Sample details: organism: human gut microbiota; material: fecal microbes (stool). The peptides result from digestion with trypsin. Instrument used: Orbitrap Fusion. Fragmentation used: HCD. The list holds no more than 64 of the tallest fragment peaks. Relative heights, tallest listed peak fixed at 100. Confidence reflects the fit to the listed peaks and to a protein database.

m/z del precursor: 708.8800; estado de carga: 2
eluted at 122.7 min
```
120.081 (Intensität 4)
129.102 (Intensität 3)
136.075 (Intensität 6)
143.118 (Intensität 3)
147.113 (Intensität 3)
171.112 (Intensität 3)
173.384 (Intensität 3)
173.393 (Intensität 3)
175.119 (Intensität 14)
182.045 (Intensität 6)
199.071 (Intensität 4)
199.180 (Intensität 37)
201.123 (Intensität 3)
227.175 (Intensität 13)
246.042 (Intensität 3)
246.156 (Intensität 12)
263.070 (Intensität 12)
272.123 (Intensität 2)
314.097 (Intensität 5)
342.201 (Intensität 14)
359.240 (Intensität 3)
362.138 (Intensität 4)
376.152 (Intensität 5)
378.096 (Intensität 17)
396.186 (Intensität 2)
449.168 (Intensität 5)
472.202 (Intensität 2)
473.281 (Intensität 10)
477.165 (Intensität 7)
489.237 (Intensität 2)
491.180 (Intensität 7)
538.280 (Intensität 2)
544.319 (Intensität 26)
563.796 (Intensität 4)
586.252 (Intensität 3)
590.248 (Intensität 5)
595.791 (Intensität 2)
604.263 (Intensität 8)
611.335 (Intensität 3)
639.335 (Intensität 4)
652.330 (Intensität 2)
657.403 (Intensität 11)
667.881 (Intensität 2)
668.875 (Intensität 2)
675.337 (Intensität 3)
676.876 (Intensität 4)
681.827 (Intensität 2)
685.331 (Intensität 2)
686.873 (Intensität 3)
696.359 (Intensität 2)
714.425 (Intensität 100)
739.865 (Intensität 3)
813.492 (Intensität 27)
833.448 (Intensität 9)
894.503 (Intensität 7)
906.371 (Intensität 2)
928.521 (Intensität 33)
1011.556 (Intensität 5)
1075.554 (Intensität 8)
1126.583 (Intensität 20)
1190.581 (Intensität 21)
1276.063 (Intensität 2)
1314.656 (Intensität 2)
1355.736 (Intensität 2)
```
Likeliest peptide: LLDM(ox)DVGLANIAR [99%]
Modified residues: oxidation on M4
Calculated monoisotopic mass: 1415.7443 Da
Bond coverage: 12 of 12
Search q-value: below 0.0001
Precursor neutral mass: 1415.745 Da
Residues whose order the peaks leave open: none
Annotated peaks: 143.118 -> int GL-CO, 171.112 -> int GL, 175.119 -> y1+, 199.180 -> a2+, 227.175 -> b2+, 246.156 -> y2+, 263.070 -> int DM(ox), 272.123 -> int DVG, 342.201 -> b3+, 359.240 -> y3+, 362.138 -> int M(ox)DV, 376.152 -> int LDM(ox), 378.096 -> int DM(ox)D, 473.281 -> y4+, 477.165 -> int DM(ox)DV, 489.237 -> b4+, 491.180 -> int LDM(ox)D, 538.280 -> y10++, 544.319 -> y5+, 563.796 -> y11-CH4SO++, 586.252 -> b5-H2O+, 595.791 -> y11++, 604.263 -> b5+, 639.335 -> b6-CH4SO+, 652.330 -> y12++, 657.403 -> y6+, 676.876 -> prec-CH4SO++, 696.359 -> b7-CH4SO+, 714.425 -> y7+, 813.492 -> y8+, 928.521 -> y9+, 1011.556 -> y10-CH4SO+, 1075.554 -> y10+, 1126.583 -> y11-CH4SO+, 1190.581 -> y11+